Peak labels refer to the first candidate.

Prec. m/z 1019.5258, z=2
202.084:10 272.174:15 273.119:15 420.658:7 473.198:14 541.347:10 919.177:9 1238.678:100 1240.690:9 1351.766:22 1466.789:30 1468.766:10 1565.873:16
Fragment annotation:
272.17  y2
541.35  y5
1238.68  y11
1351.77  y12
1466.79  y13
1565.87  y14
202.08  b2
273.12  b3
473.20  b5
Possible sequences:
- SNAAEVDLPTEELQGLVPR (highly likely)
Modifications: none
Formula: C87H144N24O32
Error: -0.4 ppm
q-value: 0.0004
Protein: Coagulation factor XIII A chain (F13a1, Q8BH61)
Observed mass: 2037.037 Da
Termini: one end was not made by the enzyme

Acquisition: Species of origin: Mus musculus. Proteolytic enzyme: trypsin. How were the spectra acquired? On Orbitrap Exploris 480, using HCD.